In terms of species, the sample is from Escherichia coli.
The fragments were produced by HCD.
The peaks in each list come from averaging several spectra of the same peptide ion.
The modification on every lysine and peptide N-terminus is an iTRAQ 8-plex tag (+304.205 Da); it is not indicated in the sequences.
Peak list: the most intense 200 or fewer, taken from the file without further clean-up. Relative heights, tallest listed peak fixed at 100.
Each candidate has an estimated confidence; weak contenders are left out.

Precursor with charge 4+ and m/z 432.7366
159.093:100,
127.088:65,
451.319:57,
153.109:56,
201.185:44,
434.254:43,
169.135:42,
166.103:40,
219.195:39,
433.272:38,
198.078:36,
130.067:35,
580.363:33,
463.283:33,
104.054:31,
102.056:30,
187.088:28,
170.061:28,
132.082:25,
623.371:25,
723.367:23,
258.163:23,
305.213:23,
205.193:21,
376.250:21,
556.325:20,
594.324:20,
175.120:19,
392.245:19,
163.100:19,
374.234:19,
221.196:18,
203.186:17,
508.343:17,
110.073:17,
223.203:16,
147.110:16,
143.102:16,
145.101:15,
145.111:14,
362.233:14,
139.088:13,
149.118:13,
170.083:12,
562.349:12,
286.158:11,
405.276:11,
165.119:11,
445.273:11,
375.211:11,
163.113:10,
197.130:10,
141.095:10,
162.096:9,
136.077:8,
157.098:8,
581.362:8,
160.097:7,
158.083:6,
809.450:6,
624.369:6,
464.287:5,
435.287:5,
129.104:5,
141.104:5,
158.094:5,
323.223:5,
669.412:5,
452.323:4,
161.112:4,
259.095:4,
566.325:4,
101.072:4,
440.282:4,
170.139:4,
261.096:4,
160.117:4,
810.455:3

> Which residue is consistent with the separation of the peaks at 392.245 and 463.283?
A residue mass of 71.037, that of alanine (A), matches the observed gap of 71.038.

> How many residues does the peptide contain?
It contains 10 residues.

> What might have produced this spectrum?
SAMEPVWN(deam)GK 99%

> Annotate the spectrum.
[(102.06, "imm(E)"), (104.05, "imm(M)"), (159.09, "imm(W)"), (160.10, "imm(W) isotope"), (305.21, "whole tag"), (392.25, "b(1)+"), (435.29, "a(2)+"), (445.27, "b(2)-H2O+"), (451.32, "y(1)+"), (452.32, "y(1)+ isotope"), (463.28, "b(2)+"), (464.29, "b(2)+ isotope"), (508.34, "y(2)+"), (566.33, "a(3)+"), (594.32, "b(3)+"), (623.37, "y(3)+"), (624.37, "y(3)+ isotope"), (723.37, "b(4)+"), (809.45, "y(4)+"), (810.46, "y(4)+ isotope")]

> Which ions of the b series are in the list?
b1, b2, b3 and b4.

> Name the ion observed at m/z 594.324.
At m/z 594.324: b(3)+, corresponding to the first 3 residues (SAM), charge 1+.

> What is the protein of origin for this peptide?
Dihydrolipoyllysine-residue acetyltransferase component of pyruvate dehydrogenase complex (aceF, P06959), residues 578 to 587.

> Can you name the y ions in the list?
y1, y2, y3 and y4.